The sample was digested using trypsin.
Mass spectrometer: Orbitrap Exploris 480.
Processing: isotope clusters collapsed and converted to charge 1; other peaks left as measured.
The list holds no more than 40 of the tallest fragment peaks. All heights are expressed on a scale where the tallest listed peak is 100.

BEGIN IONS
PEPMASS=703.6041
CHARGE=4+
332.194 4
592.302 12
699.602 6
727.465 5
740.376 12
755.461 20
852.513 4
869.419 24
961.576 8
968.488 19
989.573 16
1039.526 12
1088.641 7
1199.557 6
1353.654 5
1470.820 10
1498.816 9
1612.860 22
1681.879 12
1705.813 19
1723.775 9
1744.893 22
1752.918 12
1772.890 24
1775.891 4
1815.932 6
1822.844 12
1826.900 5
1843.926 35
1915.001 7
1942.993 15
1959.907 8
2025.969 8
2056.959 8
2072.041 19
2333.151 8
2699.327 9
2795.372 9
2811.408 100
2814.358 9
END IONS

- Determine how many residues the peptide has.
  Residues: 24.

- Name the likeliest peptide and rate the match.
  LAGRPLFPHVLC[Carbamidomethyl]HNC[Carbamidomethyl]AVEFNFGQK
Conf.: almost certain, 99%

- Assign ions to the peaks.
  332.194	y3+
740.376	y6+
869.419	y7+
968.488	y8+
1039.526	y9+
1199.557	y10+
1723.775	y14+
1822.844	y15+
1959.907	y16+
2056.959	y17+
755.461	b7+
852.513	b8+
989.573	b9+
1088.641	b10+
1498.816	b13+
1612.860	b14+
1772.890	b15+
1843.926	b16+
1942.993	b17+
2072.041	b18+
2333.151	b20+
1826.900	b16-NH3+
727.465	a7+
961.576	a9+
1470.820	a13+
1744.893	a15+
1815.932	a16+
1915.001	a17+
2811.408	precursor+

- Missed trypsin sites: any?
  No, none.

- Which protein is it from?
  Heterogeneous nuclear ribonucleoprotein U (HNRNPU, Q00839), residues 439 to 462.

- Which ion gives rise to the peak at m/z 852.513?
  m/z 852.513 is b8+: the first 8 residues (LAGRPLFP), charge 1+.

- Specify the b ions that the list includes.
  b7, b8, b9, b10, b13, b14, b15, b16, b17, b18 and b20.